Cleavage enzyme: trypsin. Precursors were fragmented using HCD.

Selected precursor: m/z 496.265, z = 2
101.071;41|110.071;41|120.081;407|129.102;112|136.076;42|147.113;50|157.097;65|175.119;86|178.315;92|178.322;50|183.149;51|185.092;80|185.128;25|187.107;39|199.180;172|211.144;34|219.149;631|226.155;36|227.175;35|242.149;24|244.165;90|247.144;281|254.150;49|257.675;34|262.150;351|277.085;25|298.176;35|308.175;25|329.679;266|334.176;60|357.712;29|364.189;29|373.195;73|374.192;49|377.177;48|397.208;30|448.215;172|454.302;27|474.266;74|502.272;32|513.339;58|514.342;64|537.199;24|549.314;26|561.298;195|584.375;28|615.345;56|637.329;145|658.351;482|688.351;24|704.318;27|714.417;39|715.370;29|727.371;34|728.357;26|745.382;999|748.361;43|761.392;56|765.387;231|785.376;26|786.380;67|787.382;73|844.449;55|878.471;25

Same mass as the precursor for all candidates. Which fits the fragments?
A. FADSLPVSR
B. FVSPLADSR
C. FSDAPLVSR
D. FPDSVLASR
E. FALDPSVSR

Best fit: B
Counting the matched b and y ions gives 3 for A, 13 for B, 3 for C, 3 for D and 3 for E.

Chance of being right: 99%
Labelled peaks:
immonium F: 120.081
internal SP-CO: 157.097
y1: 175.119
internal PL-CO: 183.149
internal SP: 185.092
internal LA: 185.128
internal VS: 187.107
internal PL: 211.144
a2: 219.149
b2: 247.144
y2: 262.150
internal SPL: 298.176
y6++: 329.679
b3: 334.176
y7-H2O++: 364.189
y7++: 373.195
y3: 377.177
internal PLAD: 397.208
y4: 448.215
y5: 561.298
b6: 615.345
y6: 658.351
y7-H2O: 727.371
y7-NH3: 728.357
y7: 745.382
y8: 844.449